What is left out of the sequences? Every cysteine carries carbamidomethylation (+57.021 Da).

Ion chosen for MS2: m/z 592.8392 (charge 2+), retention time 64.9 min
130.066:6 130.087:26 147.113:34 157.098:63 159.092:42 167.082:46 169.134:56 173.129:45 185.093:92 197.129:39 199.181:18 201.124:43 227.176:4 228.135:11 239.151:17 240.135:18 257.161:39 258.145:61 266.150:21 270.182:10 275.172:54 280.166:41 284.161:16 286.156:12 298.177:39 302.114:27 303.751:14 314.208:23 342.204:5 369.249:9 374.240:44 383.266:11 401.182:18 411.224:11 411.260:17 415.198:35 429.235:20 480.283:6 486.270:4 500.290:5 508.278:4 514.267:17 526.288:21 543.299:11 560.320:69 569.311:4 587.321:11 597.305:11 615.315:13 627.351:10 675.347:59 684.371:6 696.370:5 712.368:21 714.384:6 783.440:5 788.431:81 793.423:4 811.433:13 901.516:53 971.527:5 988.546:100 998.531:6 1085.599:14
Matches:
- VPSILDWVQK (secure, 99%)
PTMs: none; Elemental formula: C56H89N13O15; Calculated mass: 1183.6601 Da; Cleavages seen: 9 of 9; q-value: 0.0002; Organism: Equus caballus; Observed mass: 1183.664 Da; Order taken from the database: none
Annotation: y1-NH3 (130.087) | y1 (147.113) | int PS-CO (157.098) | imm. W (159.092) | int PS-H2O (167.082) | a2 (169.134) | int SI-CO (173.129) | int PS (185.093) | b2 (197.129) | int IL-CO (199.181) | int SI (201.124) | int IL (227.176) | int VQ (228.135) | y2-H2O (257.161) | y2-NH3 (258.145) | b3-H2O (266.150) | y2 (275.172) | int PSI-H2O (280.166) | b3 (284.161) | int WV (286.156) | int PSI (298.177) | int DW (302.114) | int SIL (314.208) | int ILD (342.204) | y3 (374.240) | int DWV (401.182) | int PSIL (411.260) | int LDW (415.198) | int SILD (429.235) | int LDWV (514.267) | int PSILD (526.288) | y9^2 (543.299) | y4 (560.320) | y5 (675.347) | int PSILDW (712.368) | a7 (783.440) | y6 (788.431) | b7-H2O (793.423) | b7 (811.433) | y7 (901.516) | y8-NH3 (971.527) | y8 (988.546) | y9 (1085.599)

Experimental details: Organism of origin: Equus caballus. The protease here was trypsin. The measurements were made on Q Exactive HF.